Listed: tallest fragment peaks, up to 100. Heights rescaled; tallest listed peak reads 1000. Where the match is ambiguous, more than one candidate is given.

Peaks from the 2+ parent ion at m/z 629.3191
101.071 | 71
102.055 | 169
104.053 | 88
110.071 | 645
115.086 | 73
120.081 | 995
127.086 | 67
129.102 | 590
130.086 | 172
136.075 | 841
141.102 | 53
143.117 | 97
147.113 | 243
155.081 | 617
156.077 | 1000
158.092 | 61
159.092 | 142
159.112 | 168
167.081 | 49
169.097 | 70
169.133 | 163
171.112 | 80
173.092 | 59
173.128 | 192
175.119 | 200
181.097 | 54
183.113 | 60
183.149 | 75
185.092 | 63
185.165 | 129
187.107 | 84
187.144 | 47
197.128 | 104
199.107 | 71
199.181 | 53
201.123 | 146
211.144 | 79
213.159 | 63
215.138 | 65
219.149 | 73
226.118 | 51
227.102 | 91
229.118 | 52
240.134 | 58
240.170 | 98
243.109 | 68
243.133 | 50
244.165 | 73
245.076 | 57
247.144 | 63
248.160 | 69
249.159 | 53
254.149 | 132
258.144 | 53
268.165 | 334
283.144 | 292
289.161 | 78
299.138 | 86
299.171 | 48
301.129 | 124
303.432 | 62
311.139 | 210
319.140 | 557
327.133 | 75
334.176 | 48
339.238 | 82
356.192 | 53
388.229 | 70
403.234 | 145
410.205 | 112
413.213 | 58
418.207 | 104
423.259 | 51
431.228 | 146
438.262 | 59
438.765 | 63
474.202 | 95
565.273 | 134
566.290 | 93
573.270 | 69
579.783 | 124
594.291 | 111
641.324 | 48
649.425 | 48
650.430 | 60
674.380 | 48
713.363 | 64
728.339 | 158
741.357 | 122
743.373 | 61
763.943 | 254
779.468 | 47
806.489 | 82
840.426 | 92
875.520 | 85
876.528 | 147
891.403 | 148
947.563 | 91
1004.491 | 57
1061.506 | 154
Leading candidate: VPGLYYFVYH, near certain
Modifications: none
Calculated mass: 1256.6230 Da
Mass error: +0.5 ppm
Bond coverage: 9 of 9
Protein match: Complement C1q subcomponent subunit C (C1QC, P02747)
Residues: 162-171
Observed mass: 1256.624 Da
Order not fixed by the main ion series: none
Assigned peaks:
mz,ion
156.08,y1
120.08,imm(F)
136.08,imm(Y)
110.07,imm(H)
319.14,y2
268.17,internal PGL
169.13,a2
728.34,y5
1061.51,y8
891.40,y6
431.23,internal PGLY
565.27,y4
254.15,b3
579.78,y9^2
301.13,y2-H2O
741.36,internal PGLYYF
410.21,internal YFV
594.29,internal PGLYY
197.13,b2
418.21,y3
474.20,internal YYF
840.43,b7
573.27,internal YYFV
1004.49,y7
334.18,internal GLY

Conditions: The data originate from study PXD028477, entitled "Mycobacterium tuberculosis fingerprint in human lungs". Species in the dataset: Homo sapiens and Mycobacterium tuberculosis H37Rv. EBC lyophilised; 35 µg protein in 5% SDS, TCEP/chloroacetamide, S-Trap trypsin digestion; nanoLC C18 50 cm, 60 min gradient, Q Exactive HF-X DDA top12 HCD; Mascot search against human and M. tuberculosis H37Rv. Cleaved with trypsin. Acquired on Q Exactive HF-X.